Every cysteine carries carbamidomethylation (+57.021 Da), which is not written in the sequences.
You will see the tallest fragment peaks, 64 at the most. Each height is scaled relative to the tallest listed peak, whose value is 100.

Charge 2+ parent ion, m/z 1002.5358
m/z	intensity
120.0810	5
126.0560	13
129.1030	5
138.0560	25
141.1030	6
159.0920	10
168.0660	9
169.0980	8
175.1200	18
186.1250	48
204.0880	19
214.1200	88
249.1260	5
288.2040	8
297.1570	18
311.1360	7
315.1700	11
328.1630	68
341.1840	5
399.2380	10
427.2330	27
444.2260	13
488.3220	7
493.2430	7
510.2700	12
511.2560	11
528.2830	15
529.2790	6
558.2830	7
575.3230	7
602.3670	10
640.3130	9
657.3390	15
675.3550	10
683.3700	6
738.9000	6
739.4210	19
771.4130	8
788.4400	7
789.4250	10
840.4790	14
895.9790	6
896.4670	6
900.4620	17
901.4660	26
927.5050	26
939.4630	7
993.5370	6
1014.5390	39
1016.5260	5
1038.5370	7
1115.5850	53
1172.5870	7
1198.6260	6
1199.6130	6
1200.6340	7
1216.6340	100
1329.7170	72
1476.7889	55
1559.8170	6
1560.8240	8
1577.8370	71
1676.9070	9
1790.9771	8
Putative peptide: NVNVTFLTTSSTHNSILR
Estimated probability: 0.99
Next best: none
Modified residues: none
Precursor error: +6.7 ppm
Intensity explained: 79%
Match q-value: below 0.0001
Residues whose order the peaks leave open: N1-V2, S15-I16
Peaks accounted for: 120.0810 = immonium F, 175.1200 = y1, 186.1250 = a2, 214.1200 = b2, 249.1260 = int(TF), 288.2040 = y2, 297.1570 = int(NVT-18), 311.1360 = b3-17, 315.1700 = int(NVT), 328.1630 = b3, 399.2380 = a4, 427.2330 = b4, 488.3220 = y4, 510.2700 = b5-18, 511.2560 = b5-17, 528.2830 = b5, 602.3670 = y5, 657.3390 = b6-18, 675.3550 = b6, 738.9000 = y13^2, 739.4210 = y6, 771.4130 = b7-17, 788.4400 = b7, 789.4250 = y14^2, 840.4790 = y7, 895.9790 = y16^2, 927.5050 = y8, 993.5370 = parent-18^2, 1014.5390 = y9, 1115.5850 = y10, 1198.6260 = y11-18, 1199.6130 = y11-17, 1216.6340 = y11, 1329.7170 = y12, 1476.7889 = y13, 1559.8170 = y14-18, 1560.8240 = y14-17, 1577.8370 = y14, 1676.9070 = y15

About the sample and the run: Sample origin: Arabidopsis thaliana. Recorded for this sample: strain: Col-0; genotype: wild type; material: seedlings (cotyledons); treatment: none (no lincomycin); time: 6 days after sowing; extract: soluble protein fraction. Peptides were generated by digestion with trypsin. The instrument was Q Exactive.